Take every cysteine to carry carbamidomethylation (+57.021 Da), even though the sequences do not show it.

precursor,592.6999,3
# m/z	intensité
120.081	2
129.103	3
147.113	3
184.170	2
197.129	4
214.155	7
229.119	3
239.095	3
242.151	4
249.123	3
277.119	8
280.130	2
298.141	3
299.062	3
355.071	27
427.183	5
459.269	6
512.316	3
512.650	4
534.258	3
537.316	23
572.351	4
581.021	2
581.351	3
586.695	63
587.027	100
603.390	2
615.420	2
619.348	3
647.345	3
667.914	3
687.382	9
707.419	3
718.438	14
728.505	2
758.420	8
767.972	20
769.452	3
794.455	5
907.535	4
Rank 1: QIVTEHVQLLQVIKK (high, 99%)
Monoisotopic mass: 1775.0669 Da | Precursor mass error: +6.2 ppm | Share of listed intensity explained: 62% | Bonds covered: 7 of 14 | Species: Homo sapiens | Measured neutral mass: 1775.078 Da
Explained peaks: 147.113 -> y1 +K | 615.420 -> y5 | 728.505 -> y6 +L | 603.390 -> y10²⁺ | 667.914 -> y11²⁺ +E | 718.438 -> y12²⁺ +T | 767.972 -> y13²⁺ +V | 512.316 -> y13³⁺ | 242.151 -> b2 +QI | 129.103 -> y1-H2O | 214.155 -> a2 | 586.695 -> precursor-H2O³⁺ | 587.027 -> precursor-NH3³⁺ | 512.650 -> y13³⁺ isotope

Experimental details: The sample originates from Homo sapiens. The proteins had been digested by trypsin. Fragmentation | HCD.